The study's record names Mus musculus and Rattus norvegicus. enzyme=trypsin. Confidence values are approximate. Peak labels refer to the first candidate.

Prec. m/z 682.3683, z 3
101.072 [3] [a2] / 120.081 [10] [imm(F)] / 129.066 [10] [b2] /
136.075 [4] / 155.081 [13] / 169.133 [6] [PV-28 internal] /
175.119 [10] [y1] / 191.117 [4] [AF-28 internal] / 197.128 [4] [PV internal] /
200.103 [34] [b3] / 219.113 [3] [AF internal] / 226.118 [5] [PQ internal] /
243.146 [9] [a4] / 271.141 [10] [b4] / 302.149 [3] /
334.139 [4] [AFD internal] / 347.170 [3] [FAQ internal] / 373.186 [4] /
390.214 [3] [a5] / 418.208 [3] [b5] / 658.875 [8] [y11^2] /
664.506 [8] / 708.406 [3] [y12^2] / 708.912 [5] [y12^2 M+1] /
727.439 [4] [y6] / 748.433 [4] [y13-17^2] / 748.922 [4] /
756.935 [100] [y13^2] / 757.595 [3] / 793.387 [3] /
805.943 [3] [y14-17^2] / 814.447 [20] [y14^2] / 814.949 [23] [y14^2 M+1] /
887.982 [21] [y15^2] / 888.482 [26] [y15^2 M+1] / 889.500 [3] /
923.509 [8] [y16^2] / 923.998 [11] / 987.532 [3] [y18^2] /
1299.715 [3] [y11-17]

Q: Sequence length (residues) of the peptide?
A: Peptide length = 19 residues.

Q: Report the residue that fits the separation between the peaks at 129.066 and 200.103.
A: It works out to 71.037, which fits alanine (A) (residue mass 71.037).

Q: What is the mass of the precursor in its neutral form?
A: 2044.083 Da. Working: subtract the proton mass 1.00728 from the m/z, then multiply by 3.

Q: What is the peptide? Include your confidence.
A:
1. AGAAFDPVSFAQRPQTLLR	0.99

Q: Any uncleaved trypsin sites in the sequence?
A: None were missed.

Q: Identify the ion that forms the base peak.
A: You are looking at y13^2 at m/z 756.935, which corresponds to the last 13 residues (PVSFAQRPQTLLR), charge 2+.

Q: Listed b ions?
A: b2, b3, b4 and b5.

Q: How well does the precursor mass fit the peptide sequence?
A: That is an error of -1.1 ppm, since the calculated m/z is 682.3691.